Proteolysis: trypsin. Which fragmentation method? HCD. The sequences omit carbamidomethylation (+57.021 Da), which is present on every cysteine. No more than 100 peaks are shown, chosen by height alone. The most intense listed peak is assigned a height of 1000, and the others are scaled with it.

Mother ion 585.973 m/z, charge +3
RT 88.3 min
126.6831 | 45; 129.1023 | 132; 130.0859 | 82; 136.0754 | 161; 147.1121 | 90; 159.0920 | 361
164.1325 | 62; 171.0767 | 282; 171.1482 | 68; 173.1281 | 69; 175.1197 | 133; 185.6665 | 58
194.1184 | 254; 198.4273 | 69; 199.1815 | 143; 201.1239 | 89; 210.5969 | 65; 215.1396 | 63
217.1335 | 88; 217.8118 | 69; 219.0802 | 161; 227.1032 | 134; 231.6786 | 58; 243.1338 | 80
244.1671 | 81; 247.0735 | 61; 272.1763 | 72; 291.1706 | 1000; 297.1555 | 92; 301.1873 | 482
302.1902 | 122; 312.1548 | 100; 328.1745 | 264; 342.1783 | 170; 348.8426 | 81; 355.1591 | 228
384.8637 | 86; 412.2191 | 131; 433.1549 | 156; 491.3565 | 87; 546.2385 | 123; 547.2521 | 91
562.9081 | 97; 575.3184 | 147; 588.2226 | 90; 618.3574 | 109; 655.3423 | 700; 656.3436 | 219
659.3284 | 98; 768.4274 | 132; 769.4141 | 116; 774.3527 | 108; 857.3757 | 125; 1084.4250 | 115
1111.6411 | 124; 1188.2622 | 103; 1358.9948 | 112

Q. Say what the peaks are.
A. 147.1121 -> y1; 301.1873 -> y3; 655.3423 -> y6; 328.1745 -> y6++; 768.4274 -> y7; 247.0735 -> b2; 433.1549 -> b3; 546.2385 -> b4; 659.3284 -> b5; 774.3527 -> b6; 129.1023 -> y1-H2O; 130.0859 -> y1-NH3; 412.2191 -> y4-NH3; 219.0802 -> a2; 355.1591 -> internal PEQ; 159.0920 -> immonium W; 302.1902 -> y3 M+1; 656.3436 -> y6 M+1

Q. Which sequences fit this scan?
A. DMWLLDTILPEQPGK (secure, 99%)

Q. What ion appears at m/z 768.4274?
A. The identity of the m/z 768.4274 peak is y7: the last 7 residues (LPEQPGK), charge 1+.

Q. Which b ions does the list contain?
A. b2, b3, b4, b5 and b6.

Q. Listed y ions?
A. y1, y3, y6 and y7.

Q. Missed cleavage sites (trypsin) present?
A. Missed sites: 0.